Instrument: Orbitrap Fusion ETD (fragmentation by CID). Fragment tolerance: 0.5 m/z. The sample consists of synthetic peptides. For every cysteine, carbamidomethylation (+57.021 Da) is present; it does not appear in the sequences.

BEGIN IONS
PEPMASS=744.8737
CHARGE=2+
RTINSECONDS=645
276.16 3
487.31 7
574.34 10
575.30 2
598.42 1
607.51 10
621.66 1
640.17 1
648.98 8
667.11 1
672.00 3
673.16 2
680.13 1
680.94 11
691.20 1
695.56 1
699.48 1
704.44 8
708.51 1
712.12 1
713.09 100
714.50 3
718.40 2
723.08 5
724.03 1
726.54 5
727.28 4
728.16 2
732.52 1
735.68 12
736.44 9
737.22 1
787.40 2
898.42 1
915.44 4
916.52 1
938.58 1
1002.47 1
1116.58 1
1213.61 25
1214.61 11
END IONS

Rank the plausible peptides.
1. KM[Oxidation]PSNQNVSPSQR: 0.99

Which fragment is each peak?
  487.31 y4
  787.40 y7
  1213.61 y11
  607.51 y11^2+
  680.94 y12^2+
  276.16 b2
  1002.47 b9
  672.00 y12-H2O^2+
  574.34 y5 or b5
  735.68 parent-H2O^2+
  1214.61 y11 isotope

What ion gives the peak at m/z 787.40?
For m/z 787.40, the assignment is y7: the last 7 residues (NVSPSQR), charge 1+.